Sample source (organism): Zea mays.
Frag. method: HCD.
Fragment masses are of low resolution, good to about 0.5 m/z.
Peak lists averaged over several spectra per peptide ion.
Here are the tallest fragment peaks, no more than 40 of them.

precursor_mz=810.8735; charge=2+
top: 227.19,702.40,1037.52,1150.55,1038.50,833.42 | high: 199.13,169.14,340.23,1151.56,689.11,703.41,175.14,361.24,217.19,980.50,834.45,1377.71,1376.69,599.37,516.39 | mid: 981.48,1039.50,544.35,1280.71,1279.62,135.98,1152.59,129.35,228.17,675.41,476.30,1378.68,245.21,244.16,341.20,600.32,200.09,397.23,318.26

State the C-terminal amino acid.
Residue: arginine (R).

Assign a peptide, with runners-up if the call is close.
LMPELGFMPEDADR (secure)

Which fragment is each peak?
y1 175.14; a2 217.19; b2-H2O 227.19; b2 245.21; y3 361.24; y4 476.30; y12^2 689.11; y6 702.40; y6 M+1 703.41; y7 833.42; y7 M+1 834.45; y8 980.50; y8 M+1 981.48; y9 1037.52; y9 M+1 1038.50; y10 1150.55; y10 M+1 1151.56; y11 1279.62; y12 1376.69; y12 M+1 1377.71

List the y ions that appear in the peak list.
y1, y3, y4, y6, y7, y8, y9, y10, y11 and y12.